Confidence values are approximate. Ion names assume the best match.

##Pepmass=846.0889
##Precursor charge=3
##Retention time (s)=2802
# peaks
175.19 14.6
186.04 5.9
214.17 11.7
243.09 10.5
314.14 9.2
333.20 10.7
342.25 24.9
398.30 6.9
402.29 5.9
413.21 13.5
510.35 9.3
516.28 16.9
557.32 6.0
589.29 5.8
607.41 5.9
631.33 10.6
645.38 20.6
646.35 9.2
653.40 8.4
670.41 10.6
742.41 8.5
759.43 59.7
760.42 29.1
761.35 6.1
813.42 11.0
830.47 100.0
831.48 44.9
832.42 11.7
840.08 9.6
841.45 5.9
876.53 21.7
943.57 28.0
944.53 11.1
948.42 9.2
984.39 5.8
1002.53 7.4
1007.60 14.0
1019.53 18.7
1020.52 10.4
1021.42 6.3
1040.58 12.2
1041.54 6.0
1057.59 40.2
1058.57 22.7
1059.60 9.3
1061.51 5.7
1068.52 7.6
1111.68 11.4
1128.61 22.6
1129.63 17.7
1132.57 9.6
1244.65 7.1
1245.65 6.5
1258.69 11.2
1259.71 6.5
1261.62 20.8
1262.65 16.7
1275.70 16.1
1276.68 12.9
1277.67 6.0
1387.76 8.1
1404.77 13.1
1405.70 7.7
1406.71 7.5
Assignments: 830.47 -> y(7), 759.43 -> y(6), 831.48 -> y(7)+i, 1057.59 -> y(9), 760.42 -> y(6)+i, 943.57 -> y(8), 342.25 -> b(3), 1058.57 -> y(9)+i, 1128.61 -> y(10), 1261.62 -> b(12), 645.38 -> y(5), 1019.53 -> b(10), 1129.63 -> y(10)+i, 516.28 -> y(4), 1262.65 -> b(12)+i, 1275.70 -> y(11), 175.19 -> y(1), 413.21 -> b(4), 1404.77 -> y(12), 1276.68 -> y(11)+i, 1040.58 -> y(9)-17, 214.17 -> b(2), 1111.68 -> y(10)-17, 1258.69 -> y(11)-17, 944.53 -> y(8)+i, 813.42 -> y(7)-17, 670.41 -> b(7), 631.33 -> b(12)(2+), 1020.52 -> b(10)+i, 1132.57 -> b(11), 510.35 -> b(10)(2+), 314.14 -> a(3), 948.42 -> b(9), 646.35 -> y(5)+i, 742.41 -> y(6)-17, 653.40 -> b(7)-17, 1387.76 -> y(12)-17, 1405.70 -> y(12)+i, 1244.65 -> b(12)-17, 1245.65 -> b(12)-17+i, 1259.71 -> y(11)-17+i, 557.32 -> b(6), 1041.54 -> y(9)-17+i, 402.29 -> y(3), 186.04 -> a(2)
Candidate: VNQAGSLYDALEFANLANENNIR - 0.99
Modified residues: none | Theoretical neutral mass: 2535.2354 Da | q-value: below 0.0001 | Source protein: Enolase (eno, A9A429) | Neutral mass: 2535.245 Da

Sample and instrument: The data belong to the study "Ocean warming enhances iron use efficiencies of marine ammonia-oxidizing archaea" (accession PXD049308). Sampled organism(s): Nitrosopumilus maritimus SCM1. Mid-exponential cells; proteins extracted by modified bead-beating method, trypsin digested; LC-MS/MS on Dionex nanoLC coupled to Thermo Orbitrap Fusion. Proteins were digested with trypsin. Note that the instrument was Orbitrap Fusion. Fragment m/z values are accurate only to about 0.5.